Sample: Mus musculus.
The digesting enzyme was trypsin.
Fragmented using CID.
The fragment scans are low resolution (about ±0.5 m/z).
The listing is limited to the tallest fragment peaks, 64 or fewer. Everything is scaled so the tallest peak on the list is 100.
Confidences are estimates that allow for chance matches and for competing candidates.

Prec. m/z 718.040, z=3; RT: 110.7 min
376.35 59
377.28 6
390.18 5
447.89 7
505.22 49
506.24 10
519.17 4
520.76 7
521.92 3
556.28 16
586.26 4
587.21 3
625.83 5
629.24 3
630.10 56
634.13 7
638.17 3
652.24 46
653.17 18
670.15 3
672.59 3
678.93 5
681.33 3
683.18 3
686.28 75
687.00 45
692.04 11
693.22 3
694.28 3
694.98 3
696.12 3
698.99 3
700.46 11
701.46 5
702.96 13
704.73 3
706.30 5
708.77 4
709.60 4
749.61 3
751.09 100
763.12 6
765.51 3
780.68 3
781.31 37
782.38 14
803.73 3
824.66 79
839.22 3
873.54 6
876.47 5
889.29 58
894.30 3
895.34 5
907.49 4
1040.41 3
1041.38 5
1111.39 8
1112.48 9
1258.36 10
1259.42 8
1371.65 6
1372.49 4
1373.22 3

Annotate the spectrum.
ion	m/z
y1+ +K(+229.16)	376.35
y2+ +E	505.22
y3+ +F	652.24
y4+ +E	781.31
y5+ +I	894.30
y6+ +F	1041.38
y7+ +A	1112.48
y8++ +Y	638.17
b7+	1040.41
b7++	520.76
b8+ +A	1111.39
b8++	556.28
b9+ +F	1258.36
b9++	630.10
b10+ +I	1371.65
b10++	686.28
b11++ +E	751.09
b12++ +F	824.66
b13++ +E	889.29
y5-H2O+	876.47
b4-H2O+	586.26
y1+ M+1	377.28
y2+ M+1	506.24
y3+ M+1	653.17
y4+ M+1	782.38
b9+ M+1	1259.42
b10+ M+1	1372.49

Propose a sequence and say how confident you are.
1. (+229.16)-TGESLC(+57.02)YAFIEFEK(+229.16) (prob. 99%)

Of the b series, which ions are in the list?
b7, b8, b9, b10, b11, b12 and b13.

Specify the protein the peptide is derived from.
Peptidyl-prolyl cis-trans isomerase-like 4 (Ppil4, Q9CXG3), residues 277 to 290.